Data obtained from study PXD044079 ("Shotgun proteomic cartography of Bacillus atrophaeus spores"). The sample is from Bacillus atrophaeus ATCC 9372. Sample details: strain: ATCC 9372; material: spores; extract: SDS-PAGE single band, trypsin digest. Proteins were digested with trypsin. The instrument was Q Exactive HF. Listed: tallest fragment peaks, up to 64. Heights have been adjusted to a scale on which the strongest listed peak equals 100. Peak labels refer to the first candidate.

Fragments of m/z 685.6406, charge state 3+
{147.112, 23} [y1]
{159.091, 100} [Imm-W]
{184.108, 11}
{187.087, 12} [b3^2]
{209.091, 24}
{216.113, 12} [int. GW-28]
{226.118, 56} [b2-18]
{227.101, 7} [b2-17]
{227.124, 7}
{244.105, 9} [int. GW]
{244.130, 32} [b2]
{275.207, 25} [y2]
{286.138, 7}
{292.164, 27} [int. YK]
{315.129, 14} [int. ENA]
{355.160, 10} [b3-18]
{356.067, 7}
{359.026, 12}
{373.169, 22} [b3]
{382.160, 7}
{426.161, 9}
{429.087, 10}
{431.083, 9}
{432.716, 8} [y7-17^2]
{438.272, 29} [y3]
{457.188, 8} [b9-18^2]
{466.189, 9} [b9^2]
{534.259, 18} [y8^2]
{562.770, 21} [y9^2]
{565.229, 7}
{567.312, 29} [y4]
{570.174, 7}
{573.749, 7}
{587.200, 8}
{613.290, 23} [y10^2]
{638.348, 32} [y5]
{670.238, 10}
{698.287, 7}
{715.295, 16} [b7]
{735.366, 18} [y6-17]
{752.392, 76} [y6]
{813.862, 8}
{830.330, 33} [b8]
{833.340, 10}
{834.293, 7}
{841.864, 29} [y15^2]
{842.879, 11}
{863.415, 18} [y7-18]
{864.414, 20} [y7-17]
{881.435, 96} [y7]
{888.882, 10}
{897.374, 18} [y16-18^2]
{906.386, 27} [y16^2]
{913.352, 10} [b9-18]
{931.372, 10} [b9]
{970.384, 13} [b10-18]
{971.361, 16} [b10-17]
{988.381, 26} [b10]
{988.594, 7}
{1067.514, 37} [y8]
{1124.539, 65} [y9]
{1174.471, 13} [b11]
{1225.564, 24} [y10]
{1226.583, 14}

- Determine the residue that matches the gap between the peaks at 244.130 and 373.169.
  Between the peaks lies a gap of 129.039, matching glutamate (E), for which the residue mass is 129.043.

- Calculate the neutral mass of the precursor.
  Computed: 2053.900 Da. Method: (m/z − 1.00728) × 3.

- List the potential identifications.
  1. DKEGGNNDTGWENAEYKK: confident, 99%